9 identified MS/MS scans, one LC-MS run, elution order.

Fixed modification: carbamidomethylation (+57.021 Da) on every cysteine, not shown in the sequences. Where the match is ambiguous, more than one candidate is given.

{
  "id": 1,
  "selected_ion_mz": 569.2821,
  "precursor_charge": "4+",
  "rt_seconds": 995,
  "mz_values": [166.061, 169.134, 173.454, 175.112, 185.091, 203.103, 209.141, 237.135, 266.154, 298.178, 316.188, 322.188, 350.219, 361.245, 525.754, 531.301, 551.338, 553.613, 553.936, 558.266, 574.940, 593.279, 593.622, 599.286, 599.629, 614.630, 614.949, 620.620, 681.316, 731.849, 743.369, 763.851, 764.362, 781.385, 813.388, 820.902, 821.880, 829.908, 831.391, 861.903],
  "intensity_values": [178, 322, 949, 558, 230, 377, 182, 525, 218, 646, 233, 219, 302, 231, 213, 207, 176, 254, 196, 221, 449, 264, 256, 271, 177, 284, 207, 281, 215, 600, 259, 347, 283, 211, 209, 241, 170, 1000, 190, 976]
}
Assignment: TTLVHPVTSSHSHM[Oxidation]PDEARR - 90%
Precursor error: +1.0 ppm | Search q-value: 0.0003 | Source protein: Cys/Met metabolism PLP-dependent enzyme (HMPREF0397_2021, D5RFN6) | Organism: Fusobacterium nucleatum | Order not fixed by the main ion series: T8-D16, E17-R20
Interpreted peaks: [(531.30, "y(4)"), (266.15, "y(4)(2+)"), (763.85, "y(13)(2+)"), (813.39, "y(14)(2+)"), (861.90, "y(15)(2+)"), (574.94, "y(15)(3+)"), (620.62, "y(16)(3+)"), (203.10, "b(2)"), (316.19, "b(3)"), (731.85, "y(13)-64(2+)"), (781.39, "y(14)-64(2+)"), (829.91, "y(15)-64(2+)"), (185.09, "b(2)-18"), (298.18, "b(3)-18"), (350.22, "internal LVH")]

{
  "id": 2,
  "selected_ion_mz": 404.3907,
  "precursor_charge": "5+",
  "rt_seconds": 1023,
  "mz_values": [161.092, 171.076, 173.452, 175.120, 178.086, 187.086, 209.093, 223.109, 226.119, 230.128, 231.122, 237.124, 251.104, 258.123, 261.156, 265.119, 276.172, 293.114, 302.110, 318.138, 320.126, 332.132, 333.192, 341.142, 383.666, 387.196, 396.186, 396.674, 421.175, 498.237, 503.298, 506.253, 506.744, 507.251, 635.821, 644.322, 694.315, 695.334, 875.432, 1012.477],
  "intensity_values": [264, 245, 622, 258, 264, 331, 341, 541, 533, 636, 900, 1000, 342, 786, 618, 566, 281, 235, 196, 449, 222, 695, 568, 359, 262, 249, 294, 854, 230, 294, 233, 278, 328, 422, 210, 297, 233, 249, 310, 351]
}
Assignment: YSSTYEFKHNEENKNK - 90%
Precursor error: -0.3 ppm | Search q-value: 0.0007 | Source protein: DNA polymerase III, beta subunit (dnaN, D5RFT5) | Organism: Fusobacterium nucleatum | Order not fixed by the main ion series: Y1-S2, S3-E6, F7-K8, N10-E12, N13-K14, N15-K16
Interpreted peaks: [(261.16, "y(2)"), (503.30, "y(4)"), (875.43, "y(7)"), (1012.48, "y(8)"), (506.74, "y(8)(2+)"), (644.32, "y(10)(2+)"), (251.10, "b(2)"), (498.24, "y(8)-17(2+)"), (635.82, "y(10)-17(2+)"), (320.13, "b(3)-18"), (421.18, "b(4)-18"), (223.11, "a(2)")]

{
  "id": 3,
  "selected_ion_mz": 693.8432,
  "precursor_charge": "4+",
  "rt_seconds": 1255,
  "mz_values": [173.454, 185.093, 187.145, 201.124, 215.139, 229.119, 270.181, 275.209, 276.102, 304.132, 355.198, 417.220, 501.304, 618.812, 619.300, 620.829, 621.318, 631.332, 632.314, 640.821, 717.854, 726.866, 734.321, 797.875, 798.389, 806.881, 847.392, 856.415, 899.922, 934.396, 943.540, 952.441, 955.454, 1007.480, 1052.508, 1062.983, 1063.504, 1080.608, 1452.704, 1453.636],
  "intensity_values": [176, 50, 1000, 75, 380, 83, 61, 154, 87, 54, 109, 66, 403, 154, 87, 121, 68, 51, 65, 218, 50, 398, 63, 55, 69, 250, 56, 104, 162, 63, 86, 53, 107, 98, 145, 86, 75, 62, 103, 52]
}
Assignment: TILGVM[Oxidation]QSQSVCPDCHGTGKVPEKK - 90%
Precursor error: +1.2 ppm | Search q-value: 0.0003 | Source protein: Chaperone protein DnaJ (dnaJ, Q8RH03) | Organism: Fusobacterium nucleatum | Order not fixed by the main ion series: T1-I2, L3-Q7, S8-Q9, P13-D14, G17-V21, P22-E23
Interpreted peaks: [(275.21, "y(2)"), (501.30, "y(4)"), (943.54, "y(9)"), (1080.61, "y(10)"), (620.83, "y(11)(2+)"), (1452.70, "y(13)"), (726.87, "y(13)(2+)"), (806.88, "y(14)(2+)"), (856.42, "y(15)(2+)"), (899.92, "y(16)(2+)"), (1007.48, "y(18)(2+)"), (215.14, "b(2)"), (717.85, "y(13)-18(2+)"), (797.88, "y(14)-18(2+)"), (955.45, "y(17)-17(2+)"), (1062.98, "y(19)-17(2+)"), (187.15, "a(2)"), (270.18, "internal LGV"), (276.10, "internal M[Oxidation]Q"), (304.13, "internal GVM[Oxidation]"), (355.20, "internal PEK")]

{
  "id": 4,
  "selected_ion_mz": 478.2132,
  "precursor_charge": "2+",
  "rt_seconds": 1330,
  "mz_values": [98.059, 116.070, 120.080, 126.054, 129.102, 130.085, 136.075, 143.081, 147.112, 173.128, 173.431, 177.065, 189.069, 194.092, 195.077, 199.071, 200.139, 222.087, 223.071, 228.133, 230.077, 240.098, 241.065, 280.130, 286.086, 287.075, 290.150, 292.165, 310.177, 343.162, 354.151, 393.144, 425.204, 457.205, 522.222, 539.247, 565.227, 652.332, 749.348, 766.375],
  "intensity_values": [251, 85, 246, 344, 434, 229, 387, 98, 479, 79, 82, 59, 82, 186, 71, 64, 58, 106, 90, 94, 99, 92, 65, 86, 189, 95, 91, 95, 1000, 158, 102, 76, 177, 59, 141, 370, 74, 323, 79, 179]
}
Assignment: [Acetyl]-M[Oxidation]NLNDYK - 99%
Precursor error: +0.2 ppm | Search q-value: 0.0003 | Source protein: Electron transfer flavoprotein FAD-binding domain protein (etfA, D5RDU7) | Organism: Fusobacterium nucleatum | Order not fixed by the main ion series: none
Interpreted peaks: [(147.11, "y(1)"), (310.18, "y(2)"), (425.20, "y(3)"), (539.25, "y(4)"), (652.33, "y(5)"), (766.38, "y(6)"), (129.10, "y(1)-18"), (130.09, "y(1)-17"), (292.17, "y(2)-18"), (522.22, "y(4)-17"), (749.35, "y(6)-17"), (240.10, "b(2)-64"), (286.09, "b(2)-18"), (200.14, "internal NL-28"), (228.13, "internal NL"), (230.08, "internal ND"), (343.16, "internal LND"), (393.14, "internal NDY"), (457.21, "internal NLND"), (136.08, "imm. Y")]

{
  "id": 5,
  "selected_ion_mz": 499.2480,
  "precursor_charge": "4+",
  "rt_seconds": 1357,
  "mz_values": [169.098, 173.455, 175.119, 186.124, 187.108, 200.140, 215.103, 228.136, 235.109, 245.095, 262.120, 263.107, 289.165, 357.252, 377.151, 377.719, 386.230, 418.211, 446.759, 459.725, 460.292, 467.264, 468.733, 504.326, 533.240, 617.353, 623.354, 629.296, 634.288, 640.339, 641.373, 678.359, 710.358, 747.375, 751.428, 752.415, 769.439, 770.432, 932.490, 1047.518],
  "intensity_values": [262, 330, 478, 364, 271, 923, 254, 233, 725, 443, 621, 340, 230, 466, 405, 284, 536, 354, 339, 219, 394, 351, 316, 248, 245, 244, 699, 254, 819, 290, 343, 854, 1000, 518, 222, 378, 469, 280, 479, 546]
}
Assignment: VDFNVPM[Oxidation]KDGKITDENR - 99%
Precursor error: +2.7 ppm | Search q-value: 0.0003 | Source protein: Phosphoglycerate kinase (pgk, Q8RFN7) | Organism: Fusobacterium nucleatum | Order not fixed by the main ion series: V1-D2, F3-V5, P6-K8, G10-K11
Interpreted peaks: [(175.12, "y(1)"), (289.17, "y(2)"), (418.21, "y(3)"), (533.24, "y(4)"), (634.29, "y(5)"), (747.38, "y(6)"), (932.49, "y(8)"), (1047.52, "y(9)"), (710.36, "y(12)(2+)"), (215.10, "b(2)"), (678.36, "y(12)-64(2+)"), (187.11, "a(2)"), (377.15, "internal DFN")]

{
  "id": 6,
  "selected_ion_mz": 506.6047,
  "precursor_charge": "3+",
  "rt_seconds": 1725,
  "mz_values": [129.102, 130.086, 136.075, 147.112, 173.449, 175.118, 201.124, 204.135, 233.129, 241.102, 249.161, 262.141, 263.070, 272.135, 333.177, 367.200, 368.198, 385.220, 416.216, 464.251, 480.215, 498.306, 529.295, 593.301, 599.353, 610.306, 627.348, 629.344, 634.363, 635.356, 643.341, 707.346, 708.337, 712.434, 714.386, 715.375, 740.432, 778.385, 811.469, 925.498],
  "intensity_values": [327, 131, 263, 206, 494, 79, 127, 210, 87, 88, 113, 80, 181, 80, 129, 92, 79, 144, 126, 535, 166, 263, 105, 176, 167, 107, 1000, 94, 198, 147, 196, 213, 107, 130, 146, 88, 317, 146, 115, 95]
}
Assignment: DRLIELANLM[Oxidation]ADK - 99%
Precursor error: +0.2 ppm | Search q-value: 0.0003 | Source protein: Metallo-beta-lactamase domain protein (fprA, D5RFV7) | Organism: Fusobacterium nucleatum | Order not fixed by the main ion series: D1-R2
Interpreted peaks: [(147.11, "y(1)"), (262.14, "y(2)"), (333.18, "y(3)"), (480.22, "y(4)"), (593.30, "y(5)"), (707.35, "y(6)"), (778.39, "y(7)"), (272.14, "b(2)"), (385.22, "b(3)"), (498.31, "b(4)"), (627.35, "b(5)"), (740.43, "b(6)"), (811.47, "b(7)"), (925.50, "b(8)"), (129.10, "y(1)-18"), (130.09, "y(1)-17"), (416.22, "y(4)-64"), (643.34, "y(6)-64"), (368.20, "b(3)-17"), (599.35, "a(5)"), (712.43, "a(6)")]

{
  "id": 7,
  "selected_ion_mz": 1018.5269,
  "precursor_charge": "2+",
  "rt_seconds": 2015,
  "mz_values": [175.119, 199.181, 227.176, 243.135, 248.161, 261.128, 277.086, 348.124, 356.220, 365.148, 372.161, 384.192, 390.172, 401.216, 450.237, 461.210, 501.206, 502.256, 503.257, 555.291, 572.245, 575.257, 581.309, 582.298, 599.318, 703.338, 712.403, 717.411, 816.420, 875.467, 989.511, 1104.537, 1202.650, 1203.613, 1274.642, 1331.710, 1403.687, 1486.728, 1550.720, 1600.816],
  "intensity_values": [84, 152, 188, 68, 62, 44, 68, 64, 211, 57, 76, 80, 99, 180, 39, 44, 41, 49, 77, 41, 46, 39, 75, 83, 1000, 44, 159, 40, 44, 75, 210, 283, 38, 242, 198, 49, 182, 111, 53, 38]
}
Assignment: SGYGLNLEDELKQLEVTK - 90%
Precursor error: -4.0 ppm | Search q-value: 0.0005 | Source protein: Imidazolonepropionase (hutI, Q8RFG1) | Organism: Fusobacterium nucleatum | Order not fixed by the main ion series: S1-G4, L5-L7, D9-K12, Q13-V16, T17-K18
Interpreted peaks: [(248.16, "y(2)"), (717.41, "y(6)"), (1202.65, "y(10)"), (1331.71, "y(11)"), (365.15, "b(4)"), (575.26, "b(6)-17")]

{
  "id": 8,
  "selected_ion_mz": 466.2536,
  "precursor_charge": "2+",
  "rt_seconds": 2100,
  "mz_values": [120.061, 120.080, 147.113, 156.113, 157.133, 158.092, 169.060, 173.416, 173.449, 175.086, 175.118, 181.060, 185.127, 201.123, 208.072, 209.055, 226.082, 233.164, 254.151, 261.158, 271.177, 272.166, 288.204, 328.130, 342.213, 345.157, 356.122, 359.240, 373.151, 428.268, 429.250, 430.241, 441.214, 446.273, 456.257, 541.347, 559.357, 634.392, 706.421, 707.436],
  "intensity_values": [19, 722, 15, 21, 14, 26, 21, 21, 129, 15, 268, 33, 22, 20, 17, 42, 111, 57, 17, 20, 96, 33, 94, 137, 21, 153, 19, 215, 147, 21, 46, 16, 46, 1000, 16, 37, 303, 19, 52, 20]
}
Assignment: [Gln->pyro-Glu]-QNFLSAIR - 99%
Precursor error: +0.4 ppm | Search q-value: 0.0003 | Source protein: DNA polymerase III, beta subunit (dnaN, D5RFT5) | Organism: Fusobacterium nucleatum | Order not fixed by the main ion series: Q1-N2
Interpreted peaks: [(175.12, "y(1)"), (288.20, "y(2)"), (359.24, "y(3)"), (446.27, "y(4)"), (559.36, "y(5)"), (706.42, "y(6)"), (226.08, "b(2)"), (373.15, "b(3)"), (158.09, "y(1)-17"), (271.18, "y(2)-17"), (342.21, "y(3)-17"), (429.25, "y(4)-17"), (541.35, "y(5)-18"), (208.07, "b(2)-18"), (209.06, "b(2)-17"), (356.12, "b(3)-17"), (345.16, "a(3)"), (157.13, "internal AI-28"), (185.13, "internal AI"), (201.12, "internal LS"), (233.16, "internal FL-28"), (261.16, "internal FL"), (120.08, "imm. F")]

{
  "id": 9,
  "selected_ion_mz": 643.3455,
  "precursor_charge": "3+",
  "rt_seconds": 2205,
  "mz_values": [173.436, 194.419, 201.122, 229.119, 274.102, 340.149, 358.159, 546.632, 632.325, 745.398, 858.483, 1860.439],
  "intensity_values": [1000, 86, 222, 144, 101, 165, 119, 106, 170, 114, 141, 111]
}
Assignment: DLSLEGNDIILIEQDIK - 90%
Precursor error: -0.2 ppm | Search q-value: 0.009 | Source protein: Trk system potassium uptake protein TrkA (trkA, D5RB08) | Organism: Fusobacterium nucleatum | Order not fixed by the main ion series: D1-L2, S3-I10, E13-K17
Interpreted peaks: [(632.33, "y(5)"), (745.40, "y(6)"), (858.48, "y(7)"), (229.12, "b(2)"), (201.12, "a(2)")]

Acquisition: The biological source of the sample is Fusobacterium nucleatum subsp. nucleatum ATCC 23726. The sample: strain: ATCC 23726. Proteolytic enzyme: trypsin. Fragment spectra were generated by HCD and measured on Orbitrap Fusion.